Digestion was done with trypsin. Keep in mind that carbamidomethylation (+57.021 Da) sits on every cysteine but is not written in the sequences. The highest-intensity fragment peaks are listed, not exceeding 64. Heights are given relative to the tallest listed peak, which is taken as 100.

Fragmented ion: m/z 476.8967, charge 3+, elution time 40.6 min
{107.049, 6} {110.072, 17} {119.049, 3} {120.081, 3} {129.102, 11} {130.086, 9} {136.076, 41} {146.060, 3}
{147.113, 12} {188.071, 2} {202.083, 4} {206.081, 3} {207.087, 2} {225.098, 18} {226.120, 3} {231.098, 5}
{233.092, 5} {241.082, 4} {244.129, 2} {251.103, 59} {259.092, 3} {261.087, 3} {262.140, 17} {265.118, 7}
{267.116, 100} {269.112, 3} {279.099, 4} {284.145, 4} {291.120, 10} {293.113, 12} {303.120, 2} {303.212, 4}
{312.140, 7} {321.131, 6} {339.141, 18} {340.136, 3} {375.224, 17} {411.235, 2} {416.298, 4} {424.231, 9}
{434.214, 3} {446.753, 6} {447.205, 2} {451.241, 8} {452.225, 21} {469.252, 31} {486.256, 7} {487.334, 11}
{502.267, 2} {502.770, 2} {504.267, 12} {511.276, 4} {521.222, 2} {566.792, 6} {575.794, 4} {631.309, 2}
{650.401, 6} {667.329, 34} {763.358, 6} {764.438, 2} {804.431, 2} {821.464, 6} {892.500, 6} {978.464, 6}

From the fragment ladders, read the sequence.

The precursor, m/z 476.8967 with charge state 3+, has neutral mass 1427.668 Da.

y series read C-terminus first; origin at water plus a proton (19.018):
y1 147.113: +128.095 = K
y2 303.212: +156.099 = R
y3 416.298: +113.086 = L/I
y4 487.334: +71.036 = A
y5 650.401: +163.067 = Y
y6 764.438: +114.037 = N
y7 821.464: +57.026 = G
y8 892.500: +71.036 = A
What is left from the last y ion to MH+: 536.18 = an open gap

Reading, N- to C-terminus: (536.18 Da)AGNYALRK (unresolved stretches are given as masses). Mass does not tell L from I, so L stands for either.

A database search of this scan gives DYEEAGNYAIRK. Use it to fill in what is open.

536.18 = DYEE (calculated 536.175)
Its calculated mass is 1427.668 Da, and the precursor gives 1427.668.

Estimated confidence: almost certain, 99%
Fragment ions:
129.102	y1-H2O
130.086	y1-NH3
136.076	imm. Y
147.113	y1
251.103	a2
261.087	b2-H2O
279.099	b2
303.212	y2
411.235	y7²⁺
416.298	y3
446.753	y8²⁺
487.334	y4
502.267	y9-H2O²⁺
502.770	y9-NH3²⁺
511.276	y9²⁺
566.792	y10-H2O²⁺
575.794	y10²⁺
650.401	y5
764.438	y6
804.431	y7-NH3
821.464	y7
892.500	y8